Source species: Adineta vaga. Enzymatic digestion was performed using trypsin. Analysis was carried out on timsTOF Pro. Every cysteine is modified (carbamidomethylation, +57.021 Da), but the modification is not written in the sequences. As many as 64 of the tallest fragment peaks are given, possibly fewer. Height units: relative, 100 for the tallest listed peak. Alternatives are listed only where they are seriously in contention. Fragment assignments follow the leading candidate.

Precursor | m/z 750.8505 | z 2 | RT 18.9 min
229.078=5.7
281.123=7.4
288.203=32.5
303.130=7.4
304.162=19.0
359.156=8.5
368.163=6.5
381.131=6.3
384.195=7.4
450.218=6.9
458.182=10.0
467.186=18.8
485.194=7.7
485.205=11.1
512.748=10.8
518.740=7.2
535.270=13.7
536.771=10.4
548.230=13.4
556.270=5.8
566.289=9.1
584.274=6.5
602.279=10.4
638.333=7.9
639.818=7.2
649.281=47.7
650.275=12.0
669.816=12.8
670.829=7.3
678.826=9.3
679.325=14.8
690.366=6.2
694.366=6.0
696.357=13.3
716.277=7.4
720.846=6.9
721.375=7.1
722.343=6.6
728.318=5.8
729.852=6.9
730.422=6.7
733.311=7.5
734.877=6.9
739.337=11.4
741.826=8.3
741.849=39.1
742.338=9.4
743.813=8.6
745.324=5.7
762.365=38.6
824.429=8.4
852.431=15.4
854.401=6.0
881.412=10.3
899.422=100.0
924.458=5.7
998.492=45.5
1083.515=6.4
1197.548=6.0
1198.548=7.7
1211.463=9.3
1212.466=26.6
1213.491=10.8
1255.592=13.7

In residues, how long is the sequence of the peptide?
14 residues.

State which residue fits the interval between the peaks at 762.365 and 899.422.
The gap is 137.057, which matches histidine (H), residue mass 137.059.

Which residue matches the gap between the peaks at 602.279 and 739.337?
gap=137.058; residue=histidine (H); residue mass=137.059

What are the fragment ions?
899.42 → y7
649.28 → y5
998.49 → y8
741.85 → p-H2O^2
762.37 → y6
304.16 → y2
852.43 → b9
679.33 → y12^2 M+1
1255.59 → y11
535.27 → y9^2
548.23 → y4
669.82 → y12-H2O^2
739.34 → b8
602.28 → b7
881.41 → y7-H2O
742.34 → p-NH3^2
678.83 → y12^2
359.16 → TGEA internal
824.43 → a9
1198.55 → b12 M+1
485.19 → b6-H2O
303.13 → b4
450.22 → y7^2
722.34 → y13^2
584.27 → b7-H2O
1197.55 → b12

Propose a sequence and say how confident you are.
GSTGEAVHLTEDER
Confidence in the match: 99%

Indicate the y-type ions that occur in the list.
y2, y4, y5, y6, y7, y8, y9, y11, y12 and y13.

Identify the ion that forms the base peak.
At m/z 899.422: y7, corresponding to the last 7 residues (HLTEDER), charge 1+.

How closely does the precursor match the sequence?
With a calculated m/z of 750.8499, the error comes to +0.8 ppm.